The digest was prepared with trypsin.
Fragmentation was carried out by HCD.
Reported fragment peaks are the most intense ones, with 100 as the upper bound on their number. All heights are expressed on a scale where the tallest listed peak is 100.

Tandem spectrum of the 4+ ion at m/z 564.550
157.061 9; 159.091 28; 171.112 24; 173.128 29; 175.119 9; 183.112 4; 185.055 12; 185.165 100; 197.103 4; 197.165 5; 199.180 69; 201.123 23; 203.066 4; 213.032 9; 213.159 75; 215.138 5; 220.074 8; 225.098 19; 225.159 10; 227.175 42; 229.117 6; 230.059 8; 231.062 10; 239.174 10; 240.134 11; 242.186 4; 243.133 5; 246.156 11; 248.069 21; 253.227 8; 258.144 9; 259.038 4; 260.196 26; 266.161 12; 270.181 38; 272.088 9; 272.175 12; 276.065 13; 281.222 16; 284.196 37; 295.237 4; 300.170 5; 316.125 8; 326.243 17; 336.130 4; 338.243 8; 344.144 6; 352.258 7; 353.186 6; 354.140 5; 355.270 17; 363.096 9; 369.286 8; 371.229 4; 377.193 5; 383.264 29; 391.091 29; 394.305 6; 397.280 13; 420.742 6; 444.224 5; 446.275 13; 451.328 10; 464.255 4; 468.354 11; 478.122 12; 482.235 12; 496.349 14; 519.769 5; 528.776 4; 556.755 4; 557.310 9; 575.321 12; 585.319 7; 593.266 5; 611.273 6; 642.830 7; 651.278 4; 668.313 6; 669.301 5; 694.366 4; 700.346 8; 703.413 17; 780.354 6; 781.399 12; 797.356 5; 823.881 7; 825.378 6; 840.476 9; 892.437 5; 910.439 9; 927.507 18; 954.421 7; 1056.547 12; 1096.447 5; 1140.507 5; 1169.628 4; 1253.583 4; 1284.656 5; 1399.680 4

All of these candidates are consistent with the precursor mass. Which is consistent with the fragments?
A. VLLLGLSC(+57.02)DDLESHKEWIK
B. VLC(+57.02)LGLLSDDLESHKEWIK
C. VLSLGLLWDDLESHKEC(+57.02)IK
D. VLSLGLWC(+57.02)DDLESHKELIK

Which one? A, VLLLGLSC(+57.02)DDLESHKEWIK. Matches (b and y ions) = 21 for A, 17 for B, 3 for C and 2 for D.

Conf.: 0.99
Fragment ions: 260.196 (y2+); 446.275 (y3+); 575.321 (y4+); 703.413 (y5+); 840.476 (y6+); 420.742 (y6++); 927.507 (y7+); 464.255 (y7++); 1056.547 (y8+); 528.776 (y8++); 1169.628 (y9+); 585.319 (y9++); 1284.656 (y10+); 642.830 (y10++); 1399.680 (y11+); 700.346 (y11++); 780.354 (y12++); 823.881 (y13++); 213.159 (b2+); 326.243 (b3+); 496.349 (b5+); 242.186 (y2-H2O+); 557.310 (y4-H2O+); 519.769 (y8-H2O++); 185.165 (a2+); 468.354 (a5+); 240.134 (int. GLS-H2O); 258.144 (int. GLS); 284.196 (int. LLG); 336.130 (int. ESH-H2O); 344.144 (int. DDL); 354.140 (int. ESH); 363.096 (int. SC(+57.02)D); 371.229 (int. LGLS); 391.091 (int. C(+57.02)DD); 397.280 (int. LLLG); 444.224 (int. KEW); 478.122 (int. SC(+57.02)DD); 482.235 (int. ESHK); 159.091 (imm W)